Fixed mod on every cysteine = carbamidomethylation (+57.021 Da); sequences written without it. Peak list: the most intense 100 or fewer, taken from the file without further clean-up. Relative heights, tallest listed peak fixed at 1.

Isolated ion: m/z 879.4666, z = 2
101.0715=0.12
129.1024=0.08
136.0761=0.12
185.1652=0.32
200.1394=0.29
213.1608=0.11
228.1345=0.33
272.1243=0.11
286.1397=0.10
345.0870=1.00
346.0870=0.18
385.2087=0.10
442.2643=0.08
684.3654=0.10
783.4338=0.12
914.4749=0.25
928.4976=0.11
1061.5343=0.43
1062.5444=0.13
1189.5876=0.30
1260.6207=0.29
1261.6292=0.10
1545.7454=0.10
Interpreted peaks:
442.2643 → y4
684.3654 → y6 +QN
783.4338 → y7 +V
914.4749 → y8 +M
1061.5343 → y9 +F
1189.5876 → y10 +Q
1260.6207 → y11 +A
1545.7454 → y14 +GDL
213.1608 → b2 +IV
385.2087 → b4 +GD
185.1652 → a2
200.1394 → internal VQ-CO
228.1345 → internal VQ
272.1243 → internal VGD
286.1397 → internal GDL
101.0715 → imm(Q)
1062.5444 → y9 M+1
1261.6292 → y11 M+1
Peptide: IVGDLAQFMVQNGLSR(+10.01) [99%]
PTMs: a heavy SILAC label on R16
Molecular formula: C70[13C]6H126N18[15N]4O23S
Precursor mass error: +1.0 ppm
Order not shown by the fragments: I1-V2, G3-D4, Q11-N12, G13-R16

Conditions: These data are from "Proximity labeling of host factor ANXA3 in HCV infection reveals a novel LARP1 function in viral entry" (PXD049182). Experimental condition: organism: Homo sapiens; hepatitis C virus; strain: Huh7.5; material: cell lysate streptavidin pull-down; extract: biotinylated proteins, streptavidin enrichment, in-gel trypsin digest. Proteolysis: trypsin. Instrument and fragmentation method: Q Exactive, HCD.